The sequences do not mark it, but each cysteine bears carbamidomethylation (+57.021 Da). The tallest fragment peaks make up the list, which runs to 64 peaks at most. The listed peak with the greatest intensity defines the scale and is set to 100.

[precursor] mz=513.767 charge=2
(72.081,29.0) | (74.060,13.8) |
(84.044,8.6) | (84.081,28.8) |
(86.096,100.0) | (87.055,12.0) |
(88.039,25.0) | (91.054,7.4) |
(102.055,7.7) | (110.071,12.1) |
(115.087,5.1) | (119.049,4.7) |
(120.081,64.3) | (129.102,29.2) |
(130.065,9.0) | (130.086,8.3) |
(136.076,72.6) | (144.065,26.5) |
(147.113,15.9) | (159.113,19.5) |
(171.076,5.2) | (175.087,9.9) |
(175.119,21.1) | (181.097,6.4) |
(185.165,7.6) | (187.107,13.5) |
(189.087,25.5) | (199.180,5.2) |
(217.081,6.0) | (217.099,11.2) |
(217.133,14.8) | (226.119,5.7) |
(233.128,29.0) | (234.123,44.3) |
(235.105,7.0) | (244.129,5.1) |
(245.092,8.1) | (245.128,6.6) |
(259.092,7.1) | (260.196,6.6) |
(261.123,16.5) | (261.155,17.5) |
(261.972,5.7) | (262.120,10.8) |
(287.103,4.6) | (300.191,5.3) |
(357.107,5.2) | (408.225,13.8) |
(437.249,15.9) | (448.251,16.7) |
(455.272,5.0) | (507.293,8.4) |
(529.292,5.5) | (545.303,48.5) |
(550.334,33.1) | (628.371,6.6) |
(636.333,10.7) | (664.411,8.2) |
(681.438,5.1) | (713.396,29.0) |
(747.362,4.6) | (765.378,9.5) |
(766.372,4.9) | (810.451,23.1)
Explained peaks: 86.096 imm. L/I; 136.076 imm. Y; 550.334 y4; 72.081 imm. V; 713.396 y5; 189.087 a2; 88.039 a1; 810.451 y6; 175.119 y1; 437.249 y3; 74.060 imm. T; 217.081 b2
Suggested sequence: DTPYLYVR
ID confidence: firm, 98%
Modifications: none
Chemical formula: C48H71N11O14
Intensity explained: 37%
Bonds covered: 5 of 7
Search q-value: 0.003
Measured neutral mass: 1025.519 Da
Order taken from the database: D1-T2, Y6-V7
Probable co-eluting peptide: NFEEVFNK, charge 2, m/z 513.75; its peaks: 147.113 y1; 261.155 y2; 262.120 b2; 408.225 y3; 507.293 y4; 636.333 y5; 765.378 y6

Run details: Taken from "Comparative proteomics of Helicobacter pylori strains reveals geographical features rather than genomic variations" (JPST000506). The sample: organism: Helicobacter pylori. Peptides were produced with trypsin as the protease.